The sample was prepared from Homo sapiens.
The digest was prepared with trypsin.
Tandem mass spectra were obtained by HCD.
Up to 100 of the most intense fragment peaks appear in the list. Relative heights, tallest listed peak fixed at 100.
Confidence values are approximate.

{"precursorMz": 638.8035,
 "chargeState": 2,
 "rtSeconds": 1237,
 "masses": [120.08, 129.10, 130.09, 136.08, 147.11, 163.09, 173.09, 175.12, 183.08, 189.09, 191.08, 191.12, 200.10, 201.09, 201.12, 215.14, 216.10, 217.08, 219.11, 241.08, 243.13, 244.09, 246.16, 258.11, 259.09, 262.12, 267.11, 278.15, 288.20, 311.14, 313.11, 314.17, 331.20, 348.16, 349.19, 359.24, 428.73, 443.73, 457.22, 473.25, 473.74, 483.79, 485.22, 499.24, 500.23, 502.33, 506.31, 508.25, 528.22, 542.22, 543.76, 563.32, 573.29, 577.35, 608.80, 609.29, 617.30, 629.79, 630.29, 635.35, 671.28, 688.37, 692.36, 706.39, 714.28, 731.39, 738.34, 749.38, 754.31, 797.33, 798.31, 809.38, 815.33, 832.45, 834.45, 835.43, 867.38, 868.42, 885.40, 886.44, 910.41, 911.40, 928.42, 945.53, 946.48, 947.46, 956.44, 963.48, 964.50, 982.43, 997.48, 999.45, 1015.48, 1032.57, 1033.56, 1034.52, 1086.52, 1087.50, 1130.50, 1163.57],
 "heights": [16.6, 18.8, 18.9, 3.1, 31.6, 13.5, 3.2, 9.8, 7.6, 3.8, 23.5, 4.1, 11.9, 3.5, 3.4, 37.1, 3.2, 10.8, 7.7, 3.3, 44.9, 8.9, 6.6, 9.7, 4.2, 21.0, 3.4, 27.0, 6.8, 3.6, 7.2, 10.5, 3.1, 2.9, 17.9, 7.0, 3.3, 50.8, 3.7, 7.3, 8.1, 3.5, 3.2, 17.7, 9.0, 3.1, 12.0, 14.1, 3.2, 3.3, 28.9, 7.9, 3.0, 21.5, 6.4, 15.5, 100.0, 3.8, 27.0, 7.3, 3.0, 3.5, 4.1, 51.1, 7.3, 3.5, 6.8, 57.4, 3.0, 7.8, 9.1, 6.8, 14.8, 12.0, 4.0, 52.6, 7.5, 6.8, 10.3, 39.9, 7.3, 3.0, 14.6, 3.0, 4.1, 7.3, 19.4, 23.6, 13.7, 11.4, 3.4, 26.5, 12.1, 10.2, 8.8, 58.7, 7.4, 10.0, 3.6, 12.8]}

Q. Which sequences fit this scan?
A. (carb)-FAEHGETLAMK
Conf.: 99%

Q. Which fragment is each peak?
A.
imm(F)	120.08
y1-H2O+	129.10
y1-NH3+	130.09
y1+	147.11
a1+	163.09
int. AE-CO	173.09
int. AE-H2O	183.08
b1+	191.08
int. AE	201.09
int. TL	215.14
b2+	262.12
int. EH	267.11
y2+	278.15
y3+	349.19
y8++	443.73
y9-H2O++	499.24
b9++	500.23
y9++	508.25
b4+	528.22
y10++	543.76
y5+	563.32
precursor-H2O++	629.79
precursor-NH3++	630.29
y6+	692.36
b6+	714.28
y7+	749.38
b7-H2O+	797.33
b7+	815.33
y8+	886.44
b8-H2O+	910.41
b8+	928.42
y9-H2O+	997.48
b9+	999.45
y9+	1015.48
y10+	1086.52
b10+	1130.50

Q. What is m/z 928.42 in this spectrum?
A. The peak at m/z 928.42 is the ion b8+, which here means the first 8 residues (FAEHGETL), charge 1+.